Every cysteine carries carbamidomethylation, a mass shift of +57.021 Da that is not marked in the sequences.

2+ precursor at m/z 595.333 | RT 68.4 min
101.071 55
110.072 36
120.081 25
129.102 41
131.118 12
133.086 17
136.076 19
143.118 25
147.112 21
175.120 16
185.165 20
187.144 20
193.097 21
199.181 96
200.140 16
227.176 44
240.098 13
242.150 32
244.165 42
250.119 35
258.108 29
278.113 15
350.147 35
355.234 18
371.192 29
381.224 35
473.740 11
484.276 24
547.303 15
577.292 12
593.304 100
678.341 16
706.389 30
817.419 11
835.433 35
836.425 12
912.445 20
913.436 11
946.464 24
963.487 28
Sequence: ILQQ(+0.98)IPDHPK
Estimated confidence: near certain
Modifications: deamidation on Q4 | Bonds covered: 7 of 9 | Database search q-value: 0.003 | Protein: Desmocollin-1 (DSC1, Q08554) | Position in protein: 283-292 | Taxon: Homo sapiens | Measured neutral mass: 1188.651 Da | Order taken from the database: P6-D7
Peaks accounted for:
| m/z | ion |
|---|---|
| 101.071 | imm Q |
| 110.072 | imm H |
| 129.102 | y1-H2O |
| 147.112 | y1 |
| 199.181 | a2 |
| 227.176 | b2 |
| 242.150 | int LQ |
| 244.165 | y2 |
| 258.108 | int QQ(+0.98) |
| 350.147 | int PDH |
| 355.234 | b3 |
| 371.192 | int LQQ(+0.98) |
| 381.224 | y3 |
| 473.740 | y8-NH3^2+ |
| 484.276 | b4 |
| 593.304 | y5 |
| 706.389 | y6 |
| 817.419 | y7-H2O |
| 835.433 | y7 |
| 946.464 | y8-NH3 |
| 963.487 | y8 |

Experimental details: The biological material was derived from Homo sapiens. The study evaluates tape stripping of the stratum corneum as a non-invasive way to profile the skin proteome in actinic keratosis. Tape strips from lesional and normal skin of five patients were analysed by label-free LC-MS/MS, each in two technical replicate injections. Tape-stripped stratum corneum; RapiGest extraction with sonication and heating, TCEP reduction, iodoacetamide alkylation, trypsin digestion, Oasis HLB desalting; label-free LC-MS/MS on Q Exactive. The sample: material: skin stratum corneum (tape strip); clinical group: actinic keratosis lesion. Protease for the digest: trypsin. Mass spectrometer: Q Exactive. Fragmentation method: HCD.